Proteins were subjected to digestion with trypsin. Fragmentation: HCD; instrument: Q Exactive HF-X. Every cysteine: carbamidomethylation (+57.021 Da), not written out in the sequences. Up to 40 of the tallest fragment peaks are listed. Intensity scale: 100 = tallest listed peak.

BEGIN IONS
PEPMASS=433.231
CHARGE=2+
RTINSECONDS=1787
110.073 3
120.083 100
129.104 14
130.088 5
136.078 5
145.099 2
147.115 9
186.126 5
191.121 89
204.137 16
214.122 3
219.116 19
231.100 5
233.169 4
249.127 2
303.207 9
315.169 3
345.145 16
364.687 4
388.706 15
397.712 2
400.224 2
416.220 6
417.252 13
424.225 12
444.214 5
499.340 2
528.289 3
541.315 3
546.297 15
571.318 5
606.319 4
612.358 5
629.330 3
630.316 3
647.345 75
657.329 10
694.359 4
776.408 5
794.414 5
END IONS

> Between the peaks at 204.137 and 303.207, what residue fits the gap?
The gap amounts to 99.070; the matching residue is valine (V) at residue mass 99.068.

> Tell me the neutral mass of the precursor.
864.447 Da, from (m/z − 1.00728) × 2.

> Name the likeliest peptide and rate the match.
AFTENVGK
Confidence in the match: 99%

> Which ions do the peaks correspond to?
120.08 → immonium F
129.10 → y1-18
130.09 → y1-17
147.12 → y1
186.13 → y2-18
191.12 → a2
204.14 → y2
214.12 → internal-NV
219.12 → b2
231.10 → internal-TE
249.13 → internal-FT
303.21 → y3
315.17 → y6-18^2+
345.15 → internal-TEN
388.71 → y7-18^2+
397.71 → y7^2+
400.22 → y4-17
417.25 → y4
424.23 → precursor-18^2+
444.21 → internal-TENV
528.29 → y5-18
546.30 → y5
629.33 → y6-18
630.32 → y6-17
647.35 → y6
776.41 → y7-18
794.41 → y7